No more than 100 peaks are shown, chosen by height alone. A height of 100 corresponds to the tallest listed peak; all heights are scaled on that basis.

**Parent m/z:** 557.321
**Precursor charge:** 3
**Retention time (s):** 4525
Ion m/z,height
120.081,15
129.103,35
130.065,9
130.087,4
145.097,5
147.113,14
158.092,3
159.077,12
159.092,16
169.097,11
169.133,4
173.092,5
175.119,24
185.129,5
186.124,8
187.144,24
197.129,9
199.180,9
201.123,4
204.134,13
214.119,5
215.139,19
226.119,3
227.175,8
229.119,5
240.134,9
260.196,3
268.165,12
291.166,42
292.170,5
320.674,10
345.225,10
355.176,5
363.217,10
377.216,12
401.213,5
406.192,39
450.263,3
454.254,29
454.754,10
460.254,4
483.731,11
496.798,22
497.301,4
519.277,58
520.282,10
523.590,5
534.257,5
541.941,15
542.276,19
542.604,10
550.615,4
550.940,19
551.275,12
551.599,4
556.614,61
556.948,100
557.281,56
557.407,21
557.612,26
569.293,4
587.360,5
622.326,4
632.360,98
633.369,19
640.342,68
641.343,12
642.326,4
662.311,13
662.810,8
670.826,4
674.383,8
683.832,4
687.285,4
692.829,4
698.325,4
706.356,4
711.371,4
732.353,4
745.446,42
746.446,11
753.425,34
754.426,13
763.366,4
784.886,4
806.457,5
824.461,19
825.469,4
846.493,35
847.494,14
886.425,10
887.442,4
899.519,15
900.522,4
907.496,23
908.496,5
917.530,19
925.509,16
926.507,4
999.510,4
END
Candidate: TGNKPAALATLLLDSGK
Confidence in the match: secure
Other contenders: n/a
PTMs: none; Matched intensity: 59%; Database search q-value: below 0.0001; Source protein: Glycerol-3-phosphate acyltransferase (plsY, A1B546); Protein positions: 47-63; Measured neutral mass: 1668.941 Da; Stretches of unproven order: T1-G2, N3-K4, P5-A7
Fragment assignments: 147.113 -> y1 | 204.134 -> y2 | 291.166 -> y3 | 406.192 -> y4 | 519.277 -> y5 | 632.360 -> y6 | 745.446 -> y7 | 846.493 -> y8 | 917.530 -> y9 | 159.077 -> b2 | 401.213 -> b4 | 640.342 -> b7 | 320.674 -> b7(2+) | 753.425 -> b8 | 377.216 -> b8(2+) | 824.461 -> b9 | 925.509 -> b10 | 129.103 -> y1-H2O | 130.087 -> y1-NH3 | 186.124 -> y2-H2O | 899.519 -> y9-H2O | 450.263 -> y9-H2O(2+) | 622.326 -> b7-H2O | 806.457 -> b9-H2O | 907.496 -> b10-H2O | 454.254 -> b10-H2O(2+) | 145.097 -> int AT-CO | 169.097 -> int PA | 173.092 -> int AT | 185.129 -> int AL | 187.144 -> int TL-CO | 197.129 -> int TL-H2O | 199.180 -> int LL-CO | 201.123 -> int LD-CO | 215.139 -> int TL | 227.175 -> int LL | 229.119 -> int LD | 240.134 -> int PAA | 292.170 -> y3 13C | 454.754 -> b10-H2O(2+) 13C | 520.282 -> y5 13C | 633.369 -> y6 13C | 641.343 -> b7 13C | 746.446 -> y7 13C | 754.426 -> b8 13C | 825.469 -> b9 13C | 847.494 -> y8 13C | 900.522 -> y9-H2O 13C | 908.496 -> b10-H2O 13C | 926.507 -> b10 13C

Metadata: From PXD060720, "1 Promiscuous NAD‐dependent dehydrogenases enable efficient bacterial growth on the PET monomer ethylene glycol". The sample comes from Paracoccus denitrificans SD1. Digestion was done with trypsin. The peptide ions were fragmented by HCD; the mass spectrometer was Orbitrap Exploris 480.